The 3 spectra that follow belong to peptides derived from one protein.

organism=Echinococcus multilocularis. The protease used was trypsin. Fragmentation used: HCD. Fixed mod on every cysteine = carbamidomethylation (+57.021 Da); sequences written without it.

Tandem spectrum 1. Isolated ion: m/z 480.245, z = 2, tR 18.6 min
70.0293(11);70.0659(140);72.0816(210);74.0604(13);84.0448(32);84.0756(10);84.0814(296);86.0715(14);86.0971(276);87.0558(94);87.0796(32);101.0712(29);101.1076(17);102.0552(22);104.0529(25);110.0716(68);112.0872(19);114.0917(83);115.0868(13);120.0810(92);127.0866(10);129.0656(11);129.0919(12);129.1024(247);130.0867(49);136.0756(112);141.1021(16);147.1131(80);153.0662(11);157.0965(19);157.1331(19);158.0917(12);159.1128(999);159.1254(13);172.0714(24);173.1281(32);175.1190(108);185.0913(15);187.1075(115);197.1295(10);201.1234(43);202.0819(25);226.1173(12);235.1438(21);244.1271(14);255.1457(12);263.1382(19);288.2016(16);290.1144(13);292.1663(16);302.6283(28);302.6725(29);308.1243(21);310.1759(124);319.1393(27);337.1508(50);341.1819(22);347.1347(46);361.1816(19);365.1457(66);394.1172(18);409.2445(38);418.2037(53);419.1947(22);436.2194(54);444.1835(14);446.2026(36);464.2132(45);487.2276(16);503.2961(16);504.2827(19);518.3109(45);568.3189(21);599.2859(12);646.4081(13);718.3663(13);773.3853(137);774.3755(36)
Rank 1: SVGGSYVYK - almost certain
What each peak is: imm(V) at 72.0816; imm(K-NH3) at 84.0814; imm(K) at 101.1076; y1-H2O at 129.1024; y1-NH3 at 130.0867; imm(Y) at 136.0756; y1 at 147.1131; int. VG at 157.0965; a2 at 159.1128; b2 at 187.1075; int. GGS at 202.0819; b3-H2O at 226.1173; int. YV-CO at 235.1438; b3 at 244.1271; int. YV at 263.1382; int. GSY-H2O at 290.1144; y2-H2O at 292.1663; int. GSY at 308.1243; y2 at 310.1759; int. GGSY at 365.1457; y3 at 409.2445; y7 at 773.3853

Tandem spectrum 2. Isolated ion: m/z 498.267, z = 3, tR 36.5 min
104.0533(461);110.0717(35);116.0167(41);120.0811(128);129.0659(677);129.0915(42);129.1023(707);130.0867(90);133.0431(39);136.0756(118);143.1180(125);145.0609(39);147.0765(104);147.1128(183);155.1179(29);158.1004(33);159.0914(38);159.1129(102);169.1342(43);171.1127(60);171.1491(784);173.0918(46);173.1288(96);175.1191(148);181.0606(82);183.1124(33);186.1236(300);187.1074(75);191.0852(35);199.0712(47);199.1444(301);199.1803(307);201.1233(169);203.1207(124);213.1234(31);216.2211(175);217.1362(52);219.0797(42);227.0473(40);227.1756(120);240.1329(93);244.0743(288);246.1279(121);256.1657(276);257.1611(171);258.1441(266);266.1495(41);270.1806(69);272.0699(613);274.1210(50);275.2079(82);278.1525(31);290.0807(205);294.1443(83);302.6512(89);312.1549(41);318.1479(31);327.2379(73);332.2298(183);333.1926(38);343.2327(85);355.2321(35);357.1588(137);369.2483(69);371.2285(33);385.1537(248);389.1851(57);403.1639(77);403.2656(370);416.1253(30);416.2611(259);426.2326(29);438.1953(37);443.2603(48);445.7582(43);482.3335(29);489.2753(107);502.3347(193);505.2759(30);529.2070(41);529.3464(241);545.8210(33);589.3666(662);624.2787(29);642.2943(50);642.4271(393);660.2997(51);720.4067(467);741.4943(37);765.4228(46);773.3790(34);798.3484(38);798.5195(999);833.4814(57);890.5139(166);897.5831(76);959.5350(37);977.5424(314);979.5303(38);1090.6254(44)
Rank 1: ECILSGLMSVAGKK - almost certain
What each peak is: imm(M) at 104.0533; y1-H2O at 129.1023; y1-NH3 at 130.0867; imm(C(cam)) at 133.0431; y1 at 147.1128; int. LSG-H2O at 240.1329; int. AGK at 257.1611; int. LSG at 258.1441; b2-H2O at 272.0699; y2 at 275.2079; b2 at 290.0807; int. MSV at 318.1479; y3 at 332.2298; int. ILSG at 371.2285; b3-H2O at 385.1537; int. SGLM at 389.1851; b3 at 403.1639; y4 at 403.2656; y9^2+ at 445.7582; y10^2+ at 489.2753; y5 at 502.3347; y11^2+ at 545.8210; y6 at 589.3666; b6-H2O at 642.2943; b6 at 660.2997; y7 at 720.4067; b7 at 773.3790; y8 at 833.4814; y9 at 890.5139; y10-H2O at 959.5350; y10 at 977.5424; y11 at 1090.6254
Likely co-fragmented peptide: VVGVLLGALR, charge 2, m/z 498.83; its peaks: y1 at 175.1191; b2 at 199.1444; b3 at 256.1657; b4 at 355.2321; y4 at 416.2611; y5 at 529.3464; y6 at 642.4271; y7 at 741.4943; y8 at 798.5195; y9 at 897.5831

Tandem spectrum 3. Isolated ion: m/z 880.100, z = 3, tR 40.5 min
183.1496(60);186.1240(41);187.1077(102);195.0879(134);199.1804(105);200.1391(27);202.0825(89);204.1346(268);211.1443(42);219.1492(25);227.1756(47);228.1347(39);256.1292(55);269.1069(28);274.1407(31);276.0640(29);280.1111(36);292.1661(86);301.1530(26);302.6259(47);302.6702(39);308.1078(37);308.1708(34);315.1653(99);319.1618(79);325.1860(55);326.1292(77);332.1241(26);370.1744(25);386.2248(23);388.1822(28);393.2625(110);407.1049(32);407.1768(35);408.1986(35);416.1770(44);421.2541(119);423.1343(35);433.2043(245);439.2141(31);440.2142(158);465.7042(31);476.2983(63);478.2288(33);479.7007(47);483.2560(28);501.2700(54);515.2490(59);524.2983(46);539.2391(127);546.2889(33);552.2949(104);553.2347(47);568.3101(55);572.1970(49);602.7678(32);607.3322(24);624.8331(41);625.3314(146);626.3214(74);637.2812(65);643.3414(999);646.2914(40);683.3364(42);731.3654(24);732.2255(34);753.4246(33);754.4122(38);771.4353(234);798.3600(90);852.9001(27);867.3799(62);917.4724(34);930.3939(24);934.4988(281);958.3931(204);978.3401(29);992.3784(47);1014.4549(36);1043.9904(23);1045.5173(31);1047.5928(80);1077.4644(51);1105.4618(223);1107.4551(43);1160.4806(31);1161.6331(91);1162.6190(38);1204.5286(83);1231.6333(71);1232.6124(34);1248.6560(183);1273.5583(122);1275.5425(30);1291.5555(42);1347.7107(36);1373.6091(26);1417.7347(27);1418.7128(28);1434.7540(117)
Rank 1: LLGHMMDCFVSVSNLYKPINDGK - almost certain
What each peak is: int. PI-CO at 183.1496; y2-H2O at 186.1240; y2-NH3 at 187.1077; int. GH at 195.0879; a2 at 199.1804; int. NL-CO at 200.1391; int. SN at 202.0825; y2 at 204.1346; int. PI at 211.1443; b2 at 227.1756; int. NL at 228.1347; int. SVS-H2O at 256.1292; int. HM at 269.1069; int. SVS at 274.1407; int. DC at 276.0640; int. CF-CO at 280.1111; int. YK at 292.1661; y3-H2O at 301.1530; int. CF at 308.1078; int. LGH at 308.1708; int. SNL at 315.1653; y3 at 319.1618; int. PIN at 325.1860; int. GHM at 326.1292; y7^2+ at 386.2248; int. SVSN at 388.1822; a4 at 393.2625; int. MDC at 407.1049; int. CFV at 407.1768; y4-NH3 at 416.1770; b4 at 421.2541; int. DCF at 423.1343; y4 at 433.2043; int. LGHM at 439.2141; int. PIND at 440.2142; int. SNLY at 478.2288; b8^2+ at 479.7007; y9^2+ at 524.2983; y5 at 546.2889; b5 at 552.2949; b9^2+ at 553.2347; b10^2+ at 602.7678; y11^2+ at 624.8331; y6-H2O at 625.3314; y6-NH3 at 626.3214; b11-H2O^2+ at 637.2812; y6 at 643.3414; b11^2+ at 646.2914; b6 at 683.3364; y7-H2O at 753.4246; y7-NH3 at 754.4122; y7 at 771.4353; b7 at 798.3600; b15^2+ at 852.9001; y8-NH3 at 917.4724; a8 at 930.3939; y8 at 934.4988; b8 at 958.3931; y18^2+ at 1043.9904; y9 at 1047.5928; a9 at 1077.4644; b9 at 1105.4618; y10 at 1161.6331; b10 at 1204.5286; y11-NH3 at 1231.6333; y11 at 1248.6560; b11-H2O at 1273.5583; b11 at 1291.5555; y12 at 1347.7107; y13-NH3 at 1417.7347; y13 at 1434.7540

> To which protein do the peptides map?
Rab GDP dissociation inhibitor (EmuJ_000767200, A0A068YD19).

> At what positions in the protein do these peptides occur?
ECILSGLMSVAGKK (16-29), SVGGSYVYK (104-112), LLGHMMDCFVSVSNLYKPINDGK (377-399).

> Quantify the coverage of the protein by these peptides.
46 of the 447 residues, or 10%.